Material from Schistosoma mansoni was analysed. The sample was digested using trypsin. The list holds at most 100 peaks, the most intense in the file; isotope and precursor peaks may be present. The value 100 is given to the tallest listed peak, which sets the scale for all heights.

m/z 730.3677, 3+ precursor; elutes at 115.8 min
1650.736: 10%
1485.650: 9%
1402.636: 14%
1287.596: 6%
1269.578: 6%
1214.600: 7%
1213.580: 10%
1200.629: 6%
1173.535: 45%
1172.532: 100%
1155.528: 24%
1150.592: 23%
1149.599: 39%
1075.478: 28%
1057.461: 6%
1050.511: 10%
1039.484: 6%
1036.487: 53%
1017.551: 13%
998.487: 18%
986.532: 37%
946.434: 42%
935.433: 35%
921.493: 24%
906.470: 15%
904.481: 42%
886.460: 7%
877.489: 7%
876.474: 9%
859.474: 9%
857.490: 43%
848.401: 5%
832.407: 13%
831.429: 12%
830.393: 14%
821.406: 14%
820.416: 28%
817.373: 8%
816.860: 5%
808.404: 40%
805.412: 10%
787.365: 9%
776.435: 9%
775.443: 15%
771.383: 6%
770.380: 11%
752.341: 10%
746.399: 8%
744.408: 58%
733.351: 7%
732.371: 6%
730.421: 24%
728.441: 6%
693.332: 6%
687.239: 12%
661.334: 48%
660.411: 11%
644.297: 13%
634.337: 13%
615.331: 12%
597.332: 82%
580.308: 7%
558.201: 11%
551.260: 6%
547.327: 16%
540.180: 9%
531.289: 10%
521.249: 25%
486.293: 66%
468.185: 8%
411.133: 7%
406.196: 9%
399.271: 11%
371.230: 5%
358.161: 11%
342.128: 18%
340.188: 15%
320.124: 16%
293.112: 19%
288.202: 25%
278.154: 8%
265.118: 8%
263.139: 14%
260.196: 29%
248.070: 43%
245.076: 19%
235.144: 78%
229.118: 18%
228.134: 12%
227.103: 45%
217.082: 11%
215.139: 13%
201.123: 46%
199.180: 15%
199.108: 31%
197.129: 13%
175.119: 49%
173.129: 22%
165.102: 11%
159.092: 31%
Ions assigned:
260.196 y2 +LK
486.293 y4 +PE
615.331 y5 +E
946.434 y8 +DTD
1075.478 y9 +E
1172.532 y10 +P
547.327 b5
660.411 b6 +L
775.443 b7 +D
904.481 b8 +E
1017.551 b9 +I
371.230 y3-H2O
597.332 y5-H2O
1057.461 y9-H2O
1155.528 y10-NH3
886.460 b8-H2O
340.188 EIP internal
342.128 PED internal
358.161 LDE internal
558.201 PEDTD internal
1173.535 y10 iso1
Plausible peptides: {"KYGVVLDEIPEDTDEPELK": "99%"}
Mods: none
Chemical formula: C97H153N21O36
Theoretical neutral mass: 2188.0787 Da
Bonds covered: 10 of 18
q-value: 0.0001
Protein match: Coatomer subunit epsilon (G4VG55)
Location: 53-71
Taxon: Schistosoma mansoni
Neutral mass: 2188.081 Da
Order taken from the database: K1-V5, D12-D14, P16-E17, L18-K19